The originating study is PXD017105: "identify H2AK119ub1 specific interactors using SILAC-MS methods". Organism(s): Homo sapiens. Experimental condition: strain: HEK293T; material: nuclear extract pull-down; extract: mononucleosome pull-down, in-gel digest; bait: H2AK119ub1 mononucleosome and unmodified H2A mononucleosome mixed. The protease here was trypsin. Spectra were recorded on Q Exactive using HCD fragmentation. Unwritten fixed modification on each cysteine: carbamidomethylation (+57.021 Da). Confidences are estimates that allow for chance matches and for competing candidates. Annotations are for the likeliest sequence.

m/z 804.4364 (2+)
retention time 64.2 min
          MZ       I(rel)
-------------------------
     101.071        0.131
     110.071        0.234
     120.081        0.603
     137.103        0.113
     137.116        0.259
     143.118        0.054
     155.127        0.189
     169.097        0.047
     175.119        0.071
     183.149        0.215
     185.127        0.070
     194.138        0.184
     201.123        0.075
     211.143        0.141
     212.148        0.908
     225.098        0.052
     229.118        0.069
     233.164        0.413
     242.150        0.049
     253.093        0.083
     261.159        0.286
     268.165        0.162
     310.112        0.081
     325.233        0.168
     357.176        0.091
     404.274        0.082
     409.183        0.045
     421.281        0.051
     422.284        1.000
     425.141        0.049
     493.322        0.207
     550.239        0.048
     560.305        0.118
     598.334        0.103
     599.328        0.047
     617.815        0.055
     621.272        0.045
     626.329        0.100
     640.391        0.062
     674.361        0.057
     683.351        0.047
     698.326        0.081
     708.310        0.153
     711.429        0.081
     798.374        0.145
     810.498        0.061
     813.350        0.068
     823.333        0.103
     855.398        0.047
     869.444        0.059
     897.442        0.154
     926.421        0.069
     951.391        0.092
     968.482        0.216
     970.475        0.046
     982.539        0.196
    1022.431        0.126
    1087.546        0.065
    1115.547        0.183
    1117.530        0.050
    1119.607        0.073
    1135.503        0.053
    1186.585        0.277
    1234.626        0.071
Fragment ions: {"155.127": "y1", "212.148": "y2", "325.233": "y3", "422.284": "y4", "493.322": "y5", "640.391": "y6", "711.429": "y7", "810.498": "y8", "982.539": "y10", "1119.607": "y11", "560.305": "y11(2+)", "1234.626": "y12", "617.815": "y12(2+)", "674.361": "y13(2+)", "261.159": "b2", "626.329": "b5", "683.351": "b6", "798.374": "b7", "897.442": "b8", "968.482": "b9", "1115.547": "b10", "1186.585": "b11", "137.116": "y1-H2O", "194.138": "y2-H2O", "404.274": "y4-H2O", "233.164": "a2", "598.334": "a5", "869.444": "a8", "169.097": "internal AP", "183.149": "internal PL-CO", "201.123": "internal LD-CO", "211.143": "internal PL", "225.098": "internal DH-CO", "229.118": "internal LD", "253.093": "internal DH", "268.165": "internal PLG", "310.112": "internal DHG", "409.183": "internal HGDV", "425.141": "internal DHGD", "110.071": "immonium H", "120.081": "immonium F"}
Suggested sequence: FLLDHGDVAFAPLGK(+8.01)
Match probability: 0.99
Modified residues: a heavy SILAC label on K15
Elemental formula: C70[13C]6H114N16[15N]2O20
Share of listed intensity explained: 82%
From protein: TATA box-binding protein-associated factor RNA polymerase I subunit C (TAF1C, Q15572)
Taxon: Homo sapiens